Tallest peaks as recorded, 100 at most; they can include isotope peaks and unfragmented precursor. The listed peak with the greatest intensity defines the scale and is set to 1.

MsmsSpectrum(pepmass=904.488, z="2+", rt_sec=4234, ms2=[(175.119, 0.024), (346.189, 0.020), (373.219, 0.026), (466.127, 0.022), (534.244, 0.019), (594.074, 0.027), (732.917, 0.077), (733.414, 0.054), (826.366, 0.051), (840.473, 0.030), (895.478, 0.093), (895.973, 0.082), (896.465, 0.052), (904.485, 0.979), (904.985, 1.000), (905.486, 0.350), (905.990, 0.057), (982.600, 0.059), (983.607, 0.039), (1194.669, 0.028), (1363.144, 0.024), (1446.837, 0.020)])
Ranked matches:
1. EVDRNPDLLIAAQPTR | fairly confident
Modifications: none
Protein match: Carbohydrate ABC transporter (ATP-binding protein) (BATR1942_13625, A0ABN3ZH58)
Protein positions: 415-430
Taxon: Bacillus atrophaeus
Labelled peaks:
175.119: y1
373.219: y3
732.917: y13++
733.414: y13++ iso1
826.366: b7
895.478: parent-H2O++
895.973: parent-H2O++ iso1
904.485: parent++
904.985: parent++ iso1
905.486: parent++ iso2
905.990: parent++ iso3
982.600: y9
983.607: y9 iso1

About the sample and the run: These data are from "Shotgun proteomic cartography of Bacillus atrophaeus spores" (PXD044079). The sample originates from Bacillus atrophaeus ATCC 9372. Sample conditions: strain: ATCC 9372; material: spores; extract: SDS-PAGE single band, trypsin digest. The digest was prepared with trypsin. Run on Q Exactive HF.